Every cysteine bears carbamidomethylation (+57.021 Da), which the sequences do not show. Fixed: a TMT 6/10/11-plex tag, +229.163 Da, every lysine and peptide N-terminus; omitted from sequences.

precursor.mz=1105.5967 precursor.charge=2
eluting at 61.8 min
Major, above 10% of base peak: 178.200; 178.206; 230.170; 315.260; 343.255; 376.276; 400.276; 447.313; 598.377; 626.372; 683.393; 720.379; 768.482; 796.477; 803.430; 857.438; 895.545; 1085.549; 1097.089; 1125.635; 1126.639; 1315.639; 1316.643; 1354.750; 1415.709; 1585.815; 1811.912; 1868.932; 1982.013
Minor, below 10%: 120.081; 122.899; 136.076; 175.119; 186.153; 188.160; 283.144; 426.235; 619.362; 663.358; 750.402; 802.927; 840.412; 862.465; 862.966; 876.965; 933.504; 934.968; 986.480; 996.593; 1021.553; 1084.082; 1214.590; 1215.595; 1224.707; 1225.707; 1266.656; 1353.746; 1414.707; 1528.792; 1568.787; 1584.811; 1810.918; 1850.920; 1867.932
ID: IGPEGLVTEVEHGGFLGNR [0.99]
Formula: C95[13C]4H157N26[15N]O30
Monoisotopic mass: 2209.1694 Da
Mass error: +4.3 ppm
Intensity explained: 61%
Protein match: Pyruvate kinase PKLR (Pklr, P53657)
Protein positions: 231-249
Order taken from the database: P3-E4, F15-N18
Assigned peaks: y1 +R 175.119, y6 663.358, y7 +G 720.379, y8 +H 857.438, y9 +E 986.480, y10 +V 1085.549, y11 +E 1214.590, y12 +T 1315.639, y13 +V 1414.707, y15 +GL 1584.811, y17 +PE 1810.918, y18 +G 1867.932, b1 +I 343.255, b2 +G 400.276, b4 +PE 626.372, b5 +G 683.393, b6 +L 796.477, b7 +V 895.545, b8 +T 996.593, b9 +E 1125.635, b10 +V 1224.707, b11 +E 1353.746, b14²⁺ +HGG 802.927, y8-NH3 840.412, y18-NH3 1850.920, a1 315.260, a4 598.377, a6 768.482, precursor-NH3²⁺ 1097.089, immonium F 120.081, whole tag 230.170, b9 iso1 1126.639, y11 iso1 1215.595, y12 iso1 1316.643

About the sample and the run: Species: Mus musculus. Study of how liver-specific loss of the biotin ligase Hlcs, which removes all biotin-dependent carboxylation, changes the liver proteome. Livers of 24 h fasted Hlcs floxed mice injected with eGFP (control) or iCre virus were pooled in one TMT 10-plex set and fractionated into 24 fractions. The sample: run type: fraction series; material: liver; genotype: Hlcs floxed; time: 24 h fasted; tmt mix: eGFP-injected control and iCre-injected Hlcs liver knockout; fraction: 2. The proteins were cleaved with trypsin. Note that the data were acquired on Orbitrap Fusion Lumos with HCD fragmentation.